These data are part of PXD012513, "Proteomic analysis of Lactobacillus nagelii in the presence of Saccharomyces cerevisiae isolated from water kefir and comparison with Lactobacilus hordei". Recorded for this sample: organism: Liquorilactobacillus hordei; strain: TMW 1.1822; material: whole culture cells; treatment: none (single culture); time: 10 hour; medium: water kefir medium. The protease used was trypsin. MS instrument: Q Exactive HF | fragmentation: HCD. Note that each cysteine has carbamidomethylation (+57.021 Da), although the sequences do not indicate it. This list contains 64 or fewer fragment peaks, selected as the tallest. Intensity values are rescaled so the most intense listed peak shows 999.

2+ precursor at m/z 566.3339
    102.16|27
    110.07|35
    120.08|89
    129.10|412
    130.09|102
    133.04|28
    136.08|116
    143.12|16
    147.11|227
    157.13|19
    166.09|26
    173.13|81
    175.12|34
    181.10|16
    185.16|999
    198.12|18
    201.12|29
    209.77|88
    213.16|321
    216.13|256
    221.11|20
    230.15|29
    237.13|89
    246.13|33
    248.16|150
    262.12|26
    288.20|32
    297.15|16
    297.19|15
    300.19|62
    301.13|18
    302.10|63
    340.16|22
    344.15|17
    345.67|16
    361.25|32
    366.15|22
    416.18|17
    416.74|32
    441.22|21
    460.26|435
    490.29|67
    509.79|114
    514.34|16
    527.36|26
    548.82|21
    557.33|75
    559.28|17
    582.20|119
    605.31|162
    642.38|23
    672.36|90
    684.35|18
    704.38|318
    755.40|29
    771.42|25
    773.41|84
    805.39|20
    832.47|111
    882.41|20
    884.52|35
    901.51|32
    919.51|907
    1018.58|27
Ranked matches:
1. LVSKVDELTK (confidence 0.99)
PTMs: none; Precursor mass error: -1.3 ppm; Matched intensity: 78%; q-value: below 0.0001; From protein: Cell cycle protein GpsB (gpsB, A0A3Q8C9V1); Position in protein: 56-65; Observed mass: 1130.653 Da; Order taken from the database: none
Labelled peaks:
    102.16|27 (none)
    110.07|35 (none)
    120.08|89 (none)
    129.10|412 (y1-H2O)
    130.09|102 (y1-NH3)
    133.04|28 (none)
    136.08|116 (none)
    143.12|16 (none)
    147.11|227 (y1)
    157.13|19 (none)
    166.09|26 (none)
    173.13|81 (none)
    175.12|34 (none)
    181.10|16 (none)
    185.16|999 (a2)
    198.12|18 (internal SK-H2O)
    201.12|29 (none)
    209.77|88 (none)
    213.16|321 (b2)
    216.13|256 (internal SK)
    221.11|20 (none)
    230.15|29 (y2-H2O)
    237.13|89 (none)
    246.13|33 (none)
    248.16|150 (y2)
    262.12|26 (none)
    288.20|32 (none)
    297.15|16 (none)
    297.19|15 (none)
    300.19|62 (b3)
    301.13|18 (none)
    302.10|63 (none)
    340.16|22 (none)
    344.15|17 (internal VDE)
    345.67|16 (none)
    361.25|32 (y3)
    366.15|22 (none)
    416.18|17 (none)
    416.74|32 (y7^2)
    441.22|21 (none)
    460.26|435 (y8^2)
    490.29|67 (y4)
    509.79|114 (y9^2)
    514.34|16 (none)
    527.36|26 (b5)
    548.82|21 (none)
    557.33|75 (p-H2O^2)
    559.28|17 (none)
    582.20|119 (none)
    605.31|162 (y5)
    642.38|23 (b6)
    672.36|90 (none)
    684.35|18 (none)
    704.38|318 (y6)
    755.40|29 (none)
    771.42|25 (b7)
    773.41|84 (none)
    805.39|20 (none)
    832.47|111 (y7)
    882.41|20 (none)
    884.52|35 (b8)
    901.51|32 (y8-H2O)
    919.51|907 (y8)
    1018.58|27 (y9)